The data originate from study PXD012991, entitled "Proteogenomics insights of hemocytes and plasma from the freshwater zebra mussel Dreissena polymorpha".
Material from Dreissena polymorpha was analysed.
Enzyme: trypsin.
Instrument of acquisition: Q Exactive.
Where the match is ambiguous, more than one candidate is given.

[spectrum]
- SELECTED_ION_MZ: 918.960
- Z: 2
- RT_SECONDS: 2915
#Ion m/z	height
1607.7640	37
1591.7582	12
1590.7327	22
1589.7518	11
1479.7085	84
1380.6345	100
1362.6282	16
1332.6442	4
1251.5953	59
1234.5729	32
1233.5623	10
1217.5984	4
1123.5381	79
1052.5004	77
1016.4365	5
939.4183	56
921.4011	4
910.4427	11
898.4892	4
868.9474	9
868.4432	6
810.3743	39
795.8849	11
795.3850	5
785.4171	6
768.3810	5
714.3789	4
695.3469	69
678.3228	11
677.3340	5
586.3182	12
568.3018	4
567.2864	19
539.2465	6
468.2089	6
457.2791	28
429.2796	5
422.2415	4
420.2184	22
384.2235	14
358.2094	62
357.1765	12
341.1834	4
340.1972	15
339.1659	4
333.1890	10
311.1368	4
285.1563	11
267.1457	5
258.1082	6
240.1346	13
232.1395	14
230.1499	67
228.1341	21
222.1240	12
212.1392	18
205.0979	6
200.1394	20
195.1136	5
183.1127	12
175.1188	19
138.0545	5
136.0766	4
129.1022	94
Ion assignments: 175.12 y1 | 232.14 y2 | 333.19 y3 | 420.22 y4 | 567.29 y5 | 695.35 y6 | 810.37 y7 | 939.42 y8 | 1052.50 y9 | 1123.54 y10 | 1251.60 y11 | 1380.63 y12 | 1479.71 y13 | 1607.76 y14 | 868.44 y15^2 | 230.15 b2 | 358.21 b3 | 457.28 b4 | 586.32 b5 | 714.38 b6 | 785.42 b7 | 898.49 b8 | 677.33 y6-18 | 678.32 y6-17 | 921.40 y8-18 | 1234.57 y11-17 | 1362.63 y12-18 | 1589.75 y14-18 | 1590.73 y14-17 | 795.39 y14-18^2 | 212.14 b2-18 | 340.20 b3-18 | 341.18 b3-17 | 568.30 b5-18 | 768.38 b7-17 | 429.28 a4 | 910.44 parent-17^2 | 200.14 QV-28 internal | 228.13 QV internal | 258.11 EQ internal | 339.17 QVE-18 internal | 357.18 QVE internal | 868.95 y15^2 isotope
Candidates:
  TKQVEQALEDQFSTGR (99%)
Modifications: none; Molecular formula: C77H125N23O29; Monoisotopic mass: 1835.9014 Da; Share of listed intensity explained: 82%; Cleavages seen: 15 of 15; Measured neutral mass: 1835.905 Da; Order not shown by the fragments: none